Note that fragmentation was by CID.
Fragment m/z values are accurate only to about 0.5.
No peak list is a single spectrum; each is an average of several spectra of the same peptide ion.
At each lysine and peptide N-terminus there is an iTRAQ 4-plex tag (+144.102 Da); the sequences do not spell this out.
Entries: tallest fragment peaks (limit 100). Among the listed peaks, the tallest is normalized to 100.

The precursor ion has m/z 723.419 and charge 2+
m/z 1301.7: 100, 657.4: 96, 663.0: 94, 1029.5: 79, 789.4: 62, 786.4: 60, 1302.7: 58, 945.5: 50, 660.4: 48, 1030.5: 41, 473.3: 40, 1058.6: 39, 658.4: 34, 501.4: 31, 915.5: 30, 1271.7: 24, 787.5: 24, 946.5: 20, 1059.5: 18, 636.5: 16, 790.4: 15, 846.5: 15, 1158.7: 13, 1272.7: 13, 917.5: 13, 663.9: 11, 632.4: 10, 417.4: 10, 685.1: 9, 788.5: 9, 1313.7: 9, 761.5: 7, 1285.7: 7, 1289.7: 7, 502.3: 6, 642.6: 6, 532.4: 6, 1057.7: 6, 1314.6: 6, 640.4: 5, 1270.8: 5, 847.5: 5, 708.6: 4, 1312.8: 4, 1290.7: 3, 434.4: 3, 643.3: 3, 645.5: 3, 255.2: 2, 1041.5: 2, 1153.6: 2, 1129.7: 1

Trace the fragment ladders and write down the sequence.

The precursor m/z of 723.419 at charge 2+ translates to a neutral mass of 1444.823 Da.

Beginning at water plus a proton (19.018), read the y ions from the C-terminus:
y ion 501.4: +482.4 = an unresolved gap
y ion 657.4: +156.0 = possibly R, or G + V
y ion 786.4: +129.0 = E
y ion 915.5: +129.1 = E
y ion 1029.5: +114.0 = N
Whole peptide (MH+) minus the last y ion: 416.3 = K(+144.10) with the terminal +144.10

Reading the b ions from the N-terminus, with a proton (1.007) as the start:
b1 417.4: +416.4 = K(+144.10) with the terminal +144.10
b3 660.4: +243.0 = possibly D + Q, or E + N, or G + W, or R + S
b4 789.4: +129.0 = E
b5 846.5: +57.1 = G
b6 945.5: +99.0 = V
b7 1058.6: +113.1 = L/I
b9 1271.7: +213.1 = possibly G + R, or N + V
From: last b ion; to: whole peptide (MH+ - H2O); difference: 156.1 = R

These singly charged ions give only part of the sequence: KNEEGVL{213.1}R. Read L as L or I.

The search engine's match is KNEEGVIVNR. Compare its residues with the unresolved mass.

213.1 Da is VN, whose residues add up to 213.111.
Its calculated mass is 1444.824 Da, and the precursor gives 1444.823.

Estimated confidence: 99%
Assigned peaks: 417.4 (b1), 473.3 (b6 2+), 501.4 (y4), 502.3 (y4 iso1), 632.4 (a3), 636.5 (b9 2+), 640.4 (y6-NH3), 657.4 (y6), 658.4 (y6 iso1), 660.4 (b3), 761.5 (a4), 786.4 (y7), 787.5 (y7 iso1), 789.4 (b4), 790.4 (b4 iso1), 846.5 (b5), 847.5 (b5 iso1), 915.5 (y8), 917.5 (a6), 945.5 (b6), 946.5 (b6 iso1), 1029.5 (y9), 1030.5 (y9 iso1), 1041.5 (b7-NH3), 1058.6 (b7), 1059.5 (b7 iso1), 1129.7 (a8), 1271.7 (b9), 1272.7 (b9 iso1)